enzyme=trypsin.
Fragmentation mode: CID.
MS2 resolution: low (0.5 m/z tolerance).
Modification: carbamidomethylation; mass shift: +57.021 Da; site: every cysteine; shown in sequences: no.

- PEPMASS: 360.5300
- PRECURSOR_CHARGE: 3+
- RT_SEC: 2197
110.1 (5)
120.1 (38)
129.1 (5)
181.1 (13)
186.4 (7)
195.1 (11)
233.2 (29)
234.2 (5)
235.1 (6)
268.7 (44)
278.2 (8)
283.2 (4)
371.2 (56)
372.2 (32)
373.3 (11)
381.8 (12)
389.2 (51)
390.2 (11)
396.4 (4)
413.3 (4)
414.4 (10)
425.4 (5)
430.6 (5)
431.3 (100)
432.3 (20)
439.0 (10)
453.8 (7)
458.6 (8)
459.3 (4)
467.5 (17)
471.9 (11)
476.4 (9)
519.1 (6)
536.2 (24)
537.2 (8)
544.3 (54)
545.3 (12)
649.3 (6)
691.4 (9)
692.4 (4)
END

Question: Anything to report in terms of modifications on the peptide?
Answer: None to report.

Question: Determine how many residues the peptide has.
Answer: It has 9 residues.

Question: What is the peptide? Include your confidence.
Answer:
1. HNHFLLNGK [high]

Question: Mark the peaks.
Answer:
mz,ion
120.1,imm(F)
129.1,y1-H2O+
195.1,b3++
235.1,b2-NH3+
268.7,b4++
371.2,b3-H2O+
381.8,b6++
389.2,b3+
390.2,b3+ M+1
431.3,y4+
432.3,y4+ M+1
439.0,b7++
467.5,b8++
471.9,y8++
536.2,b4+
537.2,b4+ M+1
544.3,y5+
545.3,y5+ M+1
649.3,b5+
691.4,y6+
692.4,y6+ M+1